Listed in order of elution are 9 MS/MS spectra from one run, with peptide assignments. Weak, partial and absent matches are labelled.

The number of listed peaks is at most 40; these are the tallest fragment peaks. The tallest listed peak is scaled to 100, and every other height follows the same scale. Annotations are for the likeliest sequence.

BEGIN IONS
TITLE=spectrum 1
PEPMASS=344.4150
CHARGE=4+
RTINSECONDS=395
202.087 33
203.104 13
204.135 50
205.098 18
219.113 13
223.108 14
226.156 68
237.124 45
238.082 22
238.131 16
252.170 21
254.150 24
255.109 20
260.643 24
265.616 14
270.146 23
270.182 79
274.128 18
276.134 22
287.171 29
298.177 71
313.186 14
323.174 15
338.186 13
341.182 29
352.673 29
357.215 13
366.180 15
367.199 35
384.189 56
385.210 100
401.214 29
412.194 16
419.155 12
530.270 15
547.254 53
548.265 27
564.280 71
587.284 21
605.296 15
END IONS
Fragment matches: none
Plausible peptides: unidentified

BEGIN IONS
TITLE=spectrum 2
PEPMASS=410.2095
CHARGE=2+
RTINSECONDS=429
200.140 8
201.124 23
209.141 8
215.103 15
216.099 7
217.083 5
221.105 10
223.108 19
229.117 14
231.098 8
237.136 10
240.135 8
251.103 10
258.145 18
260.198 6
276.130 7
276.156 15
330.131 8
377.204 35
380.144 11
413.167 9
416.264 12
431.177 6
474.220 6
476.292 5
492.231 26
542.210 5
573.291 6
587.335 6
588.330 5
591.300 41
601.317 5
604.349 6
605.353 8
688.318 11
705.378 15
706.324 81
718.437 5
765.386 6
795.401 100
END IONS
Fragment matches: 201.124 [a2], 215.103 [int(DV)], 217.083 [int(DT)], 229.117 [b2], 231.098 [int(TE)], 258.145 [y2-18], 276.156 [y2], 330.131 [int(DVD)], 377.204 [y3], 431.177 [int(DVDT)], 474.220 [y4-18], 492.231 [y4], 573.291 [y5-18], 591.300 [y5], 688.318 [y6-18], 706.324 [y6]
Plausible peptides: {"IDVDTEK": "95%"}

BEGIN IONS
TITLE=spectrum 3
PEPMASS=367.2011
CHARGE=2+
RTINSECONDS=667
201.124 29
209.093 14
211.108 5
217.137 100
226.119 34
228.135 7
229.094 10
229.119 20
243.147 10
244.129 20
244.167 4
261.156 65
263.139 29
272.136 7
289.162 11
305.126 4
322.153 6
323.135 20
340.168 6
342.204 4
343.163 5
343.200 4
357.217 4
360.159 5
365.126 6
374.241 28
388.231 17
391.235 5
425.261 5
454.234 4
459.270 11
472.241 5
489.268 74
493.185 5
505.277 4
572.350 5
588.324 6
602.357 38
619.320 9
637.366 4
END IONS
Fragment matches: none
Plausible peptides: unknown

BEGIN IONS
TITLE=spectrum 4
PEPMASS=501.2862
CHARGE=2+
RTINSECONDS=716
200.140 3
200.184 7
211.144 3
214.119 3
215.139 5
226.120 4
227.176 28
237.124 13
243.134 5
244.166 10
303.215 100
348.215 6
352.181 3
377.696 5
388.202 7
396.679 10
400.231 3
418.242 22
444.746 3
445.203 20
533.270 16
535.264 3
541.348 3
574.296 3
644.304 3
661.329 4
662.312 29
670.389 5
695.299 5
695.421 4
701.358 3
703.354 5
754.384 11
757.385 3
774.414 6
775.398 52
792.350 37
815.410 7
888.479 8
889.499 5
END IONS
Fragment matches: none
Plausible peptides: not identified

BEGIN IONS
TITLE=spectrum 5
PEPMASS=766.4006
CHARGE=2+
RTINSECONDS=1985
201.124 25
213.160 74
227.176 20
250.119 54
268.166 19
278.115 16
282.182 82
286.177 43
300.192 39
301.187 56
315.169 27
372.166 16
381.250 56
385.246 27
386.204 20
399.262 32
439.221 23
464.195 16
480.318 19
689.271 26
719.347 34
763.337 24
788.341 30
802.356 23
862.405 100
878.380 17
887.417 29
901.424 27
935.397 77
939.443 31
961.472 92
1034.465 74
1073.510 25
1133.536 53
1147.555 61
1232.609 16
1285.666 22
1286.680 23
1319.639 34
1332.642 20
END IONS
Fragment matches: none
Plausible peptides: unidentified

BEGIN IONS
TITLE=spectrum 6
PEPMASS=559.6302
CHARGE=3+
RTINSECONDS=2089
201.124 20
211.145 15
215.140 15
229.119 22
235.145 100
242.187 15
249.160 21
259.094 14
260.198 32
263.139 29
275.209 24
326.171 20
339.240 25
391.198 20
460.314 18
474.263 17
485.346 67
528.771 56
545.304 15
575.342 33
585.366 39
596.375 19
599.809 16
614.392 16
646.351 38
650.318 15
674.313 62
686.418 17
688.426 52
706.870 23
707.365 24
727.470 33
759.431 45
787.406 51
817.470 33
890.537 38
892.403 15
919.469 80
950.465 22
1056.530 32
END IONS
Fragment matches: 201.124 [a2], 229.119 [b2], 242.187 [y2-18], 260.198 [y2], 585.366 [y5], 686.418 [y6], 892.403 [b8]
Plausible peptides: {"IDTDKDGFVTPVELK": "80%", "something unlisted": "20%"}

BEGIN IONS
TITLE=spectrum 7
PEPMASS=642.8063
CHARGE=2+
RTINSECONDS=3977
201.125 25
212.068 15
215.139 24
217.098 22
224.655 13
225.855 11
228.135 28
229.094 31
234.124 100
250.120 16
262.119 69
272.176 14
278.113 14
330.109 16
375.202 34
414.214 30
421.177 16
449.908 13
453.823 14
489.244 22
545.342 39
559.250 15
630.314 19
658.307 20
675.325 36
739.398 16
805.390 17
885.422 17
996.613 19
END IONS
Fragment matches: 228.135 [int(IN)], 229.094 [int(NN)], 234.124 [a2], 250.120 [int(NY-28)], 262.119 [b2], 278.113 [int(NY)], 375.202 [b3], 414.214 [int(INW)], 489.244 [b4], 658.307 [b5-17], 675.325 [b5], 885.422 [b7-17]
Plausible peptides: {"NFINWINNYS": "65%", "something unlisted": "35%"}

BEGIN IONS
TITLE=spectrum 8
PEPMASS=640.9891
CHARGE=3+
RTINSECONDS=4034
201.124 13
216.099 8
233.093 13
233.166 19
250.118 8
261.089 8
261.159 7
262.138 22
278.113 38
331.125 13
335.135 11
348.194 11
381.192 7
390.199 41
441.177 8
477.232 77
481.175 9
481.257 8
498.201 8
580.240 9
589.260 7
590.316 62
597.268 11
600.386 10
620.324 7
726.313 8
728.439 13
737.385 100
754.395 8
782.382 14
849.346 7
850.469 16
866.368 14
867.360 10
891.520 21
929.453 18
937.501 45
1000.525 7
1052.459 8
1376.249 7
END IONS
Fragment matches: none
Plausible peptides: unknown
Several fragments fit a peptide of similar m/z: YNYGVEGTVSIFLSGADK, charge 3, m/z 640.65; its peaks: 262.138 [y2], 278.113 [b2], 390.199 [y4], 441.177 [b3], 477.232 [y5], 498.201 [b4], 590.316 [y6], 597.268 [b5], 726.313 [b6], 737.385 [y7], 850.469 [y8], 937.501 [y9]

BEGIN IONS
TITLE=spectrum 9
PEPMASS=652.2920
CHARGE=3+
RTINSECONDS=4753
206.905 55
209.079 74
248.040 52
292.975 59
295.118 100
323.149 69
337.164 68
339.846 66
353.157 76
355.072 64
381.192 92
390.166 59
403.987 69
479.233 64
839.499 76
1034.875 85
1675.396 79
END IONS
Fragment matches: none
Plausible peptides: no peptide assigned

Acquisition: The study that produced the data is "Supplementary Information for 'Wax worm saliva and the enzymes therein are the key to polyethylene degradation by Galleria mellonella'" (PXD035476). The material is from Galleria mellonella. Sample conditions: material: saliva; time: larva; medium: beeswax. Digestion: trypsin. Measured on Q Exactive HF.